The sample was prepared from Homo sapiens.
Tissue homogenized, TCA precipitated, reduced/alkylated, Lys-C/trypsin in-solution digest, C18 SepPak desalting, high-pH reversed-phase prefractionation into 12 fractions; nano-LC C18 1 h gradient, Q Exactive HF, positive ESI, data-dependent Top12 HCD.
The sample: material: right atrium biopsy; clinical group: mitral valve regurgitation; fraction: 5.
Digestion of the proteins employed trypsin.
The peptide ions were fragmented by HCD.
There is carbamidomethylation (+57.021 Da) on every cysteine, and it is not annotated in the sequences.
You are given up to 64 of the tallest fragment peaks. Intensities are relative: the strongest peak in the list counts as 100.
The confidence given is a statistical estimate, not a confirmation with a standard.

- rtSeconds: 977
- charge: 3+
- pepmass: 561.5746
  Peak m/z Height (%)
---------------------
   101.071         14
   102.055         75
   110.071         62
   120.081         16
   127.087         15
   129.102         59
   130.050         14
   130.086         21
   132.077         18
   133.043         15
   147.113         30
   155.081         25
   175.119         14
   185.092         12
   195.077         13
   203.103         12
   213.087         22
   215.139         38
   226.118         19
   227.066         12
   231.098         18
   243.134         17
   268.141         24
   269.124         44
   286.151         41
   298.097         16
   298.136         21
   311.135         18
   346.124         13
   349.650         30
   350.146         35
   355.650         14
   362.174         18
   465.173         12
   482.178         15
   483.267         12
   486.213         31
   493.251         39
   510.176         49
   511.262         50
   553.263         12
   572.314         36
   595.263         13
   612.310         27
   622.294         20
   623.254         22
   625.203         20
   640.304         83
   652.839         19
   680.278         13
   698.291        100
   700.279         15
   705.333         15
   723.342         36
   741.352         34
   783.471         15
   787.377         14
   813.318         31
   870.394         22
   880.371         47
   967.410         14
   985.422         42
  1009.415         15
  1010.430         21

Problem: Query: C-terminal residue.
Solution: The residue is glycine (G).

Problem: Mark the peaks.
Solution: y4 486.21; y6 698.29; y6++ 349.65; y7 813.32; b2 286.15; b4 511.26; b5 640.30; b6 741.35; b7 870.39; b8 985.42; y6-H2O 680.28; b2-H2O 268.14; b2-NH3 269.12; b4-H2O 493.25; b5-H2O 622.29; b6-H2O 723.34; b6-H2O++ 362.17; b8-H2O 967.41; a1 102.06; a4 483.27; a5 612.31; int. DP-CO 185.09; int. ET-CO 203.10; int. DP 213.09; int. PQ 226.12; int. ET 231.10; int. HC 298.10; int. TED 346.12; int. PDH 350.15; int. DPDH 465.17; int. PDHC 510.18; int. PQETED 700.28; Q immonium 101.07; H immonium 110.07; C(cam) immonium 133.04

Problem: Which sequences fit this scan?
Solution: ERPQETEDPDHCLG
Match confidence: near certain